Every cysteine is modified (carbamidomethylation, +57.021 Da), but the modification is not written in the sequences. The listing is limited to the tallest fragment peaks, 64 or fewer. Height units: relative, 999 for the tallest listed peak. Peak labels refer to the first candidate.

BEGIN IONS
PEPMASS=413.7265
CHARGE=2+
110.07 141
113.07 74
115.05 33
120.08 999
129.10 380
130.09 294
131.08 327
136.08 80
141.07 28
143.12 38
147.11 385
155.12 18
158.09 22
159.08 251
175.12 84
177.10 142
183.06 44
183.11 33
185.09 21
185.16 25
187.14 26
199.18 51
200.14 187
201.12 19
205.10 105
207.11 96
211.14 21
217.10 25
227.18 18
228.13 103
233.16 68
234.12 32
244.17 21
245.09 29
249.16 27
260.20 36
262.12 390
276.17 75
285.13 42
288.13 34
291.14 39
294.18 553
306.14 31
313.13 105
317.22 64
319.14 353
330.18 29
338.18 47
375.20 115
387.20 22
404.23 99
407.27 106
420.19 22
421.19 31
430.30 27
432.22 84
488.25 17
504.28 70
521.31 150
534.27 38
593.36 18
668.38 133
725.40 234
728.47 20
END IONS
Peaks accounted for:
147.11  y1
294.18  y2
407.27  y3
521.31  y4
668.38  y5
725.40  y6
159.08  b2
306.14  b3
420.19  b4
129.10  y1-H2O
130.09  y1-NH3
276.17  y2-H2O
504.28  y4-NH3
141.07  b2-H2O
288.13  b3-H2O
131.08  a2
177.10  internal GF-CO
200.14  internal NI-CO
205.10  internal GF
228.13  internal NI
234.12  internal FN-CO
262.12  internal FN
319.14  internal GFN
375.20  internal FNI
432.22  internal GFNI
120.08  imm. F
Possible sequences:
  TGFNIFK | 99%
Modifications: none | Molecular formula: C40H59N9O10 | Calculated monoisotopic mass: 825.4385 Da | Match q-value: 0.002 | Precursor neutral mass: 825.438 Da | Cleavage: one end was not made by the enzyme | Order not shown by the fragments: none

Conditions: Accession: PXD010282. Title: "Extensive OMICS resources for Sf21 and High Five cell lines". Species in the dataset: Spodoptera frugiperda and Trichoplusia ni. Proteins were digested with trypsin. Multiply charged fragments may be listed at their singly charged m/z, since the data were charge-deconvoluted.